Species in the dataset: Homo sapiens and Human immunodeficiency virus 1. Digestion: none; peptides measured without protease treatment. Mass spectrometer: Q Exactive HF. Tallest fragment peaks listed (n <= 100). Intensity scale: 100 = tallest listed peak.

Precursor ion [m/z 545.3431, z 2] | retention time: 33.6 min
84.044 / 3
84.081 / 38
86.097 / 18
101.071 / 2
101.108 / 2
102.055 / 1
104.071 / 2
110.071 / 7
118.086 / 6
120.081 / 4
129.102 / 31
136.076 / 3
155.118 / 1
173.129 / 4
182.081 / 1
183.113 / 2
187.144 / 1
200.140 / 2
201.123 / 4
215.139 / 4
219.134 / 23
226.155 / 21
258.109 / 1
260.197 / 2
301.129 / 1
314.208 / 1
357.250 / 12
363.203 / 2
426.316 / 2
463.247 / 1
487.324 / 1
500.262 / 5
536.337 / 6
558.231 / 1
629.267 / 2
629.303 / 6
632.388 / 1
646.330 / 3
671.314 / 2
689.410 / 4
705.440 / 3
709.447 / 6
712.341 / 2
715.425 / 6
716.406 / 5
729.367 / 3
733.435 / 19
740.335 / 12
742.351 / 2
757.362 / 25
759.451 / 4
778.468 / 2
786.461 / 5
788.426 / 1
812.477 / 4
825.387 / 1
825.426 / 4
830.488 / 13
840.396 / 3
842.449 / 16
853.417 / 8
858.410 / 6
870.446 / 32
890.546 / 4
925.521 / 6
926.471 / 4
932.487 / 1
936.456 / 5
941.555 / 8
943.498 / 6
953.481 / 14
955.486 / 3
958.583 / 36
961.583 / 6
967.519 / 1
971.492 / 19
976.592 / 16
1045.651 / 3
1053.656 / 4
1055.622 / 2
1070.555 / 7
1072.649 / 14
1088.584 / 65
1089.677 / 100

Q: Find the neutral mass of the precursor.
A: 1088.672 Da, calculated as (m/z − 1.00728) × 2.

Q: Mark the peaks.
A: 260.197 y2 | 357.250 y3 | 890.546 y7 | 961.583 y8 | 200.140 b2 | 363.203 b3 | 632.388 b5 | 733.435 b6 | 830.488 b7 | 958.583 b8 | 183.113 b2-NH3 | 715.425 b6-H2O | 716.406 b6-NH3 | 812.477 b7-H2O | 941.555 b8-NH3 | 101.108 a1 | 705.440 a6 | 536.337 prec-H2O(2+) | 1089.677 prec | 84.081 immonium K-NH3 | 86.097 immonium L/I | 136.076 immonium Y

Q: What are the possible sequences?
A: KAYRLTPKL
Certainty: secure
Apparently also in the isolation window: KAYHEQLTV (2+), giving 118.086 y1 | 219.134 y2 | 500.262 b4 | 629.303 b5 | 757.362 b6 | 870.446 b7 | 971.492 b8